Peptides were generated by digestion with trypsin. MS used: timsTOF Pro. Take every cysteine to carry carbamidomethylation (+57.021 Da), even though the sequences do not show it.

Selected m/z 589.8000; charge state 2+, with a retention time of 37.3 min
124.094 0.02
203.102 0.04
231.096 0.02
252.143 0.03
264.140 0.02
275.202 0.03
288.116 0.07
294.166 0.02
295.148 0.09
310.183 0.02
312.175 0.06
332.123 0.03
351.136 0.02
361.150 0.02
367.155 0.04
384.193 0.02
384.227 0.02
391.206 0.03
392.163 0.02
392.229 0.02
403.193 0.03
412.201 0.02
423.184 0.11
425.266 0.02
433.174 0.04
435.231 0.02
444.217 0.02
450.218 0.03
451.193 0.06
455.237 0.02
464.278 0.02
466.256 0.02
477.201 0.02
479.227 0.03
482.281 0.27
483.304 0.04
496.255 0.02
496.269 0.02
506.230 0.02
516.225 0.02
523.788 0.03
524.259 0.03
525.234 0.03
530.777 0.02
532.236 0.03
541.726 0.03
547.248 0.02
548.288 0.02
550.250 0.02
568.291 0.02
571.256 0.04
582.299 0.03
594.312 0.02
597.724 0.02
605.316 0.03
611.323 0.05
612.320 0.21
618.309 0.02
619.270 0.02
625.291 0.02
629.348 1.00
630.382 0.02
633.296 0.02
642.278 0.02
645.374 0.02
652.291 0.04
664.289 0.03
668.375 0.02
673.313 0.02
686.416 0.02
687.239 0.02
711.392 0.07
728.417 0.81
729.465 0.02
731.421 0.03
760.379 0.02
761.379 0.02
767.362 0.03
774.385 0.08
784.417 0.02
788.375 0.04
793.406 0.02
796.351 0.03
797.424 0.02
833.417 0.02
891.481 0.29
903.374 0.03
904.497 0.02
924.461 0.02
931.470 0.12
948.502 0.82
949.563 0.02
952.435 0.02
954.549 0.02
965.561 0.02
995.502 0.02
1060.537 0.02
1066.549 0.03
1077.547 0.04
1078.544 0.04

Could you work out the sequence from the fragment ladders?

The precursor has m/z 589.8000 and charge 2+, which gives a neutral mass of 1177.585 Da.

y ions, from the C-terminus, starting at water plus a proton (19.018):
y2 312.175: +293.157 = possibly H + R
y3 425.266: +113.091 = L/I
y4 482.281: +57.015 = G
y5 629.348: +147.067 = F
y6 728.417: +99.069 = V
y7 891.481: +163.064 = Y
y8 948.502: +57.021 = G
y9 1077.547: +129.045 = E
Going from the last y ion to the whole peptide (MH+): 101.05 = T

In the b series, reading runs from the N-terminus and begins at a proton (1.007):
b2 231.096: +230.089 = possibly E + T
b3 288.116: +57.020 = G
b5 550.250: +262.134 = possibly V + Y

That gives TEGYVFGL{293.157}; these steps do not settle the rest. L stands for leucine or isoleucine, which have the same mass.

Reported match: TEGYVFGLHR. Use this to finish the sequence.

293.157 Da is HR, whose residues add up to 293.160.
Calculated mass 1177.588 Da; observed 1177.585 Da.

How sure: 99%
Marked peaks: [(203.102, "a2"), (231.096, "b2"), (288.116, "b3"), (294.166, "y2-H2O"), (295.148, "y2-NH3"), (312.175, "y2"), (425.266, "y3"), (433.174, "b4-H2O"), (455.237, "internal FGLH"), (482.281, "y4"), (532.236, "b5-H2O"), (550.250, "b5"), (612.320, "y5-NH3"), (629.348, "y5"), (711.392, "y6-NH3"), (728.417, "y6"), (891.481, "y7"), (931.470, "y8-NH3"), (948.502, "y8"), (1077.547, "y9"), (1078.544, "y9 iso1")]